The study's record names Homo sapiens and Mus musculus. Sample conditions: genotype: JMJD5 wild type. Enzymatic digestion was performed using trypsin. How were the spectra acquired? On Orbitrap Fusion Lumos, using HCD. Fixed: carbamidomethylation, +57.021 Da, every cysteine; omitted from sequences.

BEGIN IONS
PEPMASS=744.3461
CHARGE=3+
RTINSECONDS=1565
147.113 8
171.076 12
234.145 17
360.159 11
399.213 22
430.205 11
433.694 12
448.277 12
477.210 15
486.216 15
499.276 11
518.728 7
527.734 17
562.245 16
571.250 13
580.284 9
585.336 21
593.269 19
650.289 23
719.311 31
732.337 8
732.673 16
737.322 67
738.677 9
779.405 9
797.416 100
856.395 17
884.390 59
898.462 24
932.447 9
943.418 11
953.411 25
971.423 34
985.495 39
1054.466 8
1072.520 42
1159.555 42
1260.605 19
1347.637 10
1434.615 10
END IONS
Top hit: RDSAYGSFSTSSSTPDHTLSK, probability 99%
Modified residues: none; Formula: C93H143N27O37; Bond coverage: 15 of 20; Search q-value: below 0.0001; Protein: Protein Shroom2 (SHROOM2, Q13796); Protein positions: 206-226; Neutral mass: 2230.016 Da
Peak identities: 147.113 is y1, 234.145 is y2, 448.277 is y4, 585.336 is y5, 797.416 is y7, 399.213 is y7^2, 898.462 is y8, 985.495 is y9, 1072.520 is y10, 1159.555 is y11, 580.284 is y11^2, 1260.605 is y12, 1347.637 is y13, 430.205 is b4, 593.269 is b5, 650.289 is b6, 737.322 is b7, 884.390 is b8, 971.423 is b9, 486.216 is b9^2, 1434.615 is b14, 779.405 is y7-18, 719.311 is b7-18, 360.159 is b7-18^2, 433.694 is b8-18^2, 953.411 is b9-18, 477.210 is b9-18^2, 1054.466 is b10-18, 527.734 is b10-18^2, 571.250 is b11-18^2, 856.395 is a8, 738.677 is p-17^3